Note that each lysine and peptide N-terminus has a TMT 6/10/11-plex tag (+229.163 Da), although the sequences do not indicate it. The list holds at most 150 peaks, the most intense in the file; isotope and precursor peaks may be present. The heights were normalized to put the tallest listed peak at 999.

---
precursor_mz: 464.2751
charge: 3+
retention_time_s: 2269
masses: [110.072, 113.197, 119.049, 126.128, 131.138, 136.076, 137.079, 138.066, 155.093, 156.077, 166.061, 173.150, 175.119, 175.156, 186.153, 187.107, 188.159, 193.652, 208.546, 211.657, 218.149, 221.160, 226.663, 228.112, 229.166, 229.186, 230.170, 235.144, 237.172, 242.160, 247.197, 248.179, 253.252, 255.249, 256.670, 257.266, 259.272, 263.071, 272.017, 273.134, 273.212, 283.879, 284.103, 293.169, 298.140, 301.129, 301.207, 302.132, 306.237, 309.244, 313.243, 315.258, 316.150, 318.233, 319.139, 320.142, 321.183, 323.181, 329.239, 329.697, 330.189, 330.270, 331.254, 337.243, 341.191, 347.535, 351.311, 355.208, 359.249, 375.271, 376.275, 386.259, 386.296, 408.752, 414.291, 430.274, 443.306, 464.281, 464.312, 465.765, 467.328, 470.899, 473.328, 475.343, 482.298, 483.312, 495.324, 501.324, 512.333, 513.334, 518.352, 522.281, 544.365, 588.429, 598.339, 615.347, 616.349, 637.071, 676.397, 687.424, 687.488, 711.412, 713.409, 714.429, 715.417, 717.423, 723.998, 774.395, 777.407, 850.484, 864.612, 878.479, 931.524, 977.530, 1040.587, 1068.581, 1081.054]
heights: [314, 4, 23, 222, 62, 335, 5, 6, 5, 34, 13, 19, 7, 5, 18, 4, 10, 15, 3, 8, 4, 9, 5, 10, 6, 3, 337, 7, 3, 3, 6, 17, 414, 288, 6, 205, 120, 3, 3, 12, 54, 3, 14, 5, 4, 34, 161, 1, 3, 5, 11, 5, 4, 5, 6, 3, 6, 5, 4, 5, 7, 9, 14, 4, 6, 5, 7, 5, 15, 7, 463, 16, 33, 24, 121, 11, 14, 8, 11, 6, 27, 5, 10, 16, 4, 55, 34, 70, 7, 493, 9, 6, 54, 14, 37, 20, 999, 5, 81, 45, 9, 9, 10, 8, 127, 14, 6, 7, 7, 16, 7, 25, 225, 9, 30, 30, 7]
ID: AISDVYHK
Estimated probability: 99%
PTMs: only the fixed ones | Molecular formula: C58[13C]8H105N13[15N]2O17 | Calculated monoisotopic mass: 1389.8022 Da | Explained intensity: 67% | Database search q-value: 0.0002 | Neutral mass: 1389.803 Da
Identified fragments:
| m/z | ion |
|---|---|
| 110.072 | imm H |
| 126.128 | tag reporter |
| 131.138 | tag reporter |
| 136.076 | imm Y |
| 137.079 | imm Y iso1 |
| 230.170 | cleaved tag |
| 273.134 | YH-CO internal |
| 273.212 | a1 |
| 298.140 | ISD-H2O internal |
| 301.129 | YH internal |
| 301.207 | b1 |
| 302.132 | SDV internal |
| 316.150 | ISD internal |
| 330.189 | y3-NH3++ |
| 359.249 | y1-NH3 |
| 376.275 | y1 |
| 386.296 | a2 |
| 414.291 | b2 |
| 473.328 | a3 |
| 483.312 | b3-H2O |
| 495.324 | y2-H2O |
| 501.324 | b3 |
| 513.334 | y2 |
| 598.339 | b4-H2O |
| 616.349 | b4 |
| 676.397 | y3 |
| 687.424 | a5 |
| 715.417 | b5 |
| 850.484 | a6 |
| 878.479 | b6 |
| 977.530 | y6 |

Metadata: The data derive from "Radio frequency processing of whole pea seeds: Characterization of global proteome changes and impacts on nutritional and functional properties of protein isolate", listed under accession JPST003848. Origin (species): Lathyrus oleraceus subsp. oleraceus. Conditions of this sample: material: seed protein isolate. Protease for the digest: trypsin. Source instrument: Q Exactive.